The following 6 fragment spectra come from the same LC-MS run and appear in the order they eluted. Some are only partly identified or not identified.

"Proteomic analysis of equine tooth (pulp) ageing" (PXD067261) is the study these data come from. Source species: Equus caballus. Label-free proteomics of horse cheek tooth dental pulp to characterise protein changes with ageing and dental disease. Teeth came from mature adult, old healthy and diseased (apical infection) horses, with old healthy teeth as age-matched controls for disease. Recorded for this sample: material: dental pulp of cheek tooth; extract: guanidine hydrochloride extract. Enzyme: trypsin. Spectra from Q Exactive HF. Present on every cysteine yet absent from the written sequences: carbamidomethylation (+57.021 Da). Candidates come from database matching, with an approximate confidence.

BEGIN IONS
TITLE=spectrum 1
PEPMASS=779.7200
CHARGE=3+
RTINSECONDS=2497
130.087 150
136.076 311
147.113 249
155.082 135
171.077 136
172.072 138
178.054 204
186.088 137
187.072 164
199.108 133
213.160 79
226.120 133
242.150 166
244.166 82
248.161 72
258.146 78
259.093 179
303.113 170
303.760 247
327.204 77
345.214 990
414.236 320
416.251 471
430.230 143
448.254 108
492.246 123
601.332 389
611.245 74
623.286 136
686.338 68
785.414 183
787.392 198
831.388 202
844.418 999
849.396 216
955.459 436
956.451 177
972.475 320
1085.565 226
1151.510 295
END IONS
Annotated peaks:
- y(1), 147.113
- y(2), 248.161
- y(3), 345.214
- y(4), 416.251
- y(6), 601.332
- y(8), 787.392
- y(9), 844.418
- y(10), 972.475
- y(11), 1085.565
- b(2), 259.093
- b(6), 686.338
- b(7), 849.396
- b(10), 1151.510
- y(1)-NH3, 130.087
- y(3)-H2O, 327.204
- y(10)-NH3, 955.459
- b(7)-H2O, 831.388
- int. GN, 172.072
- int. QG, 186.088
- int. GE, 187.072
- int. PT, 199.108
- int. VL, 213.160
- int. LQ, 242.150
- int. KE, 258.146
- int. MGN, 303.113
- int. KEAY, 492.246
- imm. Y, 136.076
ID: EEVKEAYMGNVLQGGEGQAPTK picked at isotope +2
Certainty: confident, 99%
Calculated mass: 2334.1162 Da; Bond coverage: 13 of 21; Protein: Acetyl-CoA acetyltransferase, mitochondrial (ACAT1, F7CE45)

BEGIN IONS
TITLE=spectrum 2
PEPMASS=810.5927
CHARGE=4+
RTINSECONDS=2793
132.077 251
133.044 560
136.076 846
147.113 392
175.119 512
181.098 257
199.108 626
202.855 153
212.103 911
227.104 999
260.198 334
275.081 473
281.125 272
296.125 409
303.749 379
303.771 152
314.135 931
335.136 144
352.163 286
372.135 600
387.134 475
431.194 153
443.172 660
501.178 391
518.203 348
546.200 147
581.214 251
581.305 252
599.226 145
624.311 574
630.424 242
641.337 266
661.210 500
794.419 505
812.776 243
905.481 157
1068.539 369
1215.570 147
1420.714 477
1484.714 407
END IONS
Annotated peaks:
- y(1), 147.113
- y(2), 260.198
- y(5), 630.424
- y(7), 905.481
- y(8), 1068.539
- y(9), 1215.570
- y(12), 1484.714
- b(5), 546.200
- y(12)-CH4SO, 1420.714
- b(6)-H2O, 599.226
- a(5), 518.203
- imm. C(cam), 133.044
- imm. Y, 136.076
ID: SSPNCAPECNCPESYPTAM[+15.9949]YCDELKLK picked at isotope +2
Certainty: leaning, 75%
Close rivals: SSPNCAPECNCPESYP[+15.9949]TAMYCDELKLK picked at isotope +2 - doubtful, 10%

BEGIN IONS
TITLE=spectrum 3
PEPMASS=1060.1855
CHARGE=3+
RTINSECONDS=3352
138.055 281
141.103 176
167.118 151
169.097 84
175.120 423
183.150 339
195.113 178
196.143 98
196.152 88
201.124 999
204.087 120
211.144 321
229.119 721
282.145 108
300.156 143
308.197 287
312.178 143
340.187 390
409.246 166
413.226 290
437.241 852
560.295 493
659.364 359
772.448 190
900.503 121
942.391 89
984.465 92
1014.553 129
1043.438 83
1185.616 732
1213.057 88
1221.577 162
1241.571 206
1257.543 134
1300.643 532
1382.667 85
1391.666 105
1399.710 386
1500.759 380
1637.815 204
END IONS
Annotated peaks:
- y(1), 175.120
- y(2), 312.178
- y(3), 413.226
- y(4), 560.295
- y(5), 659.364
- y(6), 772.448
- y(7), 900.503
- y(8), 1014.553
- y(10), 1185.616
- y(11), 1300.643
- y(12), 1399.710
- y(13), 1500.759
- y(14), 1637.815
- y(21)++, 1221.577
- b(2), 229.119
- b(3), 300.156
- y(21)-NH3++, 1213.057
- b(3)-H2O, 282.145
- a(2), 201.124
- int. AP-CO, 141.103
- int. PP-CO, 167.118
- int. AP, 169.097
- int. PL-CO, 183.150
- int. PP, 195.113
- int. PL, 211.144
- int. PPL, 308.197
- int. PLE, 340.187
- int. PPLE, 437.241
ID: DLAPPLEPSESFQEHTVDGNNQIVFTHR picked at isotope +1
Certainty: confident, 99%
Calculated mass: 3176.5163 Da; Bond coverage: 16 of 27; Protein: Tenascin (TNC, A0A3Q2HD92)

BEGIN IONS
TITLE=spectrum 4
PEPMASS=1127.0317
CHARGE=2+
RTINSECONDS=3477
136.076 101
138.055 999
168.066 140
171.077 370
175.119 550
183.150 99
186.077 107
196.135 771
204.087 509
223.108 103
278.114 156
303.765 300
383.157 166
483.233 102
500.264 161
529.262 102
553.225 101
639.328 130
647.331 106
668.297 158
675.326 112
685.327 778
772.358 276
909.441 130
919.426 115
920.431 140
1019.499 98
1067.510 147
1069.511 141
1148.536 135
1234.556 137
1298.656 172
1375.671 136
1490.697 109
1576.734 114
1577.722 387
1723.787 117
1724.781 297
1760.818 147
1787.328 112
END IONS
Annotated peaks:
- y(1), 175.119
- y(6), 685.327
- y(7), 772.358
- y(8), 919.426
- y(12), 1375.671
- y(13), 1490.697
- y(14), 1577.722
- y(15), 1724.781
- b(3), 278.114
- b(6), 675.326
- b(11), 1234.556
- y(6)-NH3, 668.297
- a(6), 647.331
- imm. Y, 136.076
- y(8) 13C, 920.431
ID: YGGLHFSDQ[+0.9840]VEVFSPPNSDR picked at isotope +1
Certainty: leaning, 80%
Close rivals: YGGLHFSDQVEVFSPPNSDR picked at isotope +2 - doubtful, 5%
Protein: Collagen alpha-2(VI) chain (COL6A2, A0A9L0T114)

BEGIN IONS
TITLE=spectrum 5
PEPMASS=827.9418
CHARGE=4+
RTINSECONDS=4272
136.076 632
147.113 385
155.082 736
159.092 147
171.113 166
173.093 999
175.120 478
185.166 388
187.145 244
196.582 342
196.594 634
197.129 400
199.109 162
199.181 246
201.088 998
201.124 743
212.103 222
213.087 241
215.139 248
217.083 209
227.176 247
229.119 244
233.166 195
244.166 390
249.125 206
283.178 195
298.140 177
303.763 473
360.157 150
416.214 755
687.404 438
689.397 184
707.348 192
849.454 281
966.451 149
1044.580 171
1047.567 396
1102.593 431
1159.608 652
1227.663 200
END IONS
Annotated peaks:
- y(1), 147.113
- y(4), 416.214
- y(8), 849.454
- y(11), 1102.593
- y(12), 1159.608
- b(2), 201.088
- a(2), 173.093
- int. GPG, 212.103
- int. KPG, 283.178
ID: AEETFLPVILGHEGAGIVESVGPGVTGFKPGDK picked at isotope +1
Certainty: tentative, 60%

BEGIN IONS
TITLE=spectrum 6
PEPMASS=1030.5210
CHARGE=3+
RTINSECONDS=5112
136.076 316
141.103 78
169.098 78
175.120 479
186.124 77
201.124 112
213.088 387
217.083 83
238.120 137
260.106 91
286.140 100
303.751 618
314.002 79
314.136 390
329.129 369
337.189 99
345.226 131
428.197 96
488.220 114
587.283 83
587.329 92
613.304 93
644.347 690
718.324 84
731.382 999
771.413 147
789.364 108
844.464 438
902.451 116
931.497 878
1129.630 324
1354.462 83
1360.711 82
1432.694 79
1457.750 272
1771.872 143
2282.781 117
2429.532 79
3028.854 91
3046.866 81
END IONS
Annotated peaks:
- y(1), 175.120
- y(3), 345.226
- y(5), 587.329
- y(6), 644.347
- y(7), 731.382
- y(8), 844.464
- y(9), 931.497
- y(11), 1129.630
- y(13), 1360.711
- y(14), 1457.750
- b(5), 488.220
- b(6), 587.283
- b(7), 718.324
- b(8), 789.364
- b(9), 902.451
- int. PA-CO, 141.103
- int. PA, 169.098
- int. SL, 201.124
- int. PD, 213.088
- int. DT, 217.083
- int. CV, 260.106
- int. GVE, 286.140
- int. TPD, 314.136
- int. PAC, 329.129
- int. PACV, 428.197
ID: MGVEAVMALLEATPDTPACVVSLSGNQAVR picked at isotope +3
Certainty: confident, 99%
Calculated mass: 3085.5246 Da; Bond coverage: 15 of 29; Protein: ATP-dependent 6-phosphofructokinase, muscle type (PFKM, Q867C9)